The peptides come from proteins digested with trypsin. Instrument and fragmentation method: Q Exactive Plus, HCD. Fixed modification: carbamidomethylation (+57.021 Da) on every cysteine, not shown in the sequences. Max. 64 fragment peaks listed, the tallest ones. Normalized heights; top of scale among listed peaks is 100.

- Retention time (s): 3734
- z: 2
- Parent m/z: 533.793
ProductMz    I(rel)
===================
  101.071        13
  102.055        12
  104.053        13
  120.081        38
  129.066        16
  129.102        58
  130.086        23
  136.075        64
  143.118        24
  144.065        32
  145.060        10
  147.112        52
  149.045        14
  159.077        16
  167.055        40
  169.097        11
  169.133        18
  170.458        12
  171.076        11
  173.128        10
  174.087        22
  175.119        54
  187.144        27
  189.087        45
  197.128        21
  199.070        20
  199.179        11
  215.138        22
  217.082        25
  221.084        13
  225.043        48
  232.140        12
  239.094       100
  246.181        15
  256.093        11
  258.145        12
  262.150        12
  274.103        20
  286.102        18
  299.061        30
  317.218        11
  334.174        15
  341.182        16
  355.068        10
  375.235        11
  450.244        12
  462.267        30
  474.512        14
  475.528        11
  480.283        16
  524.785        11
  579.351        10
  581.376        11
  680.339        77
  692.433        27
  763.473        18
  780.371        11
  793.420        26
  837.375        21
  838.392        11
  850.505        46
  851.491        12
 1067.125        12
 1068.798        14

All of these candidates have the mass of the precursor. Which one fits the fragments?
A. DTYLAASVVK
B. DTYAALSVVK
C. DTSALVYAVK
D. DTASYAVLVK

Candidate C. Ion types: b and y; matched: 4 for A, 4 for B, 9 for C and 5 for D.

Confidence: firm
Assigned peaks:
y1-H2O	129.102
y1-NH3	130.086
imm(Y)	136.075
y1	147.112
a2	189.087
b2-H2O	199.070
b2	217.082
y2	246.181
b3-H2O	286.102
y3	317.218
int. VYA	334.174
y4	480.283
parent-H2O^2	524.785
y5	579.351
y6	692.433
y7	763.473
y8	850.505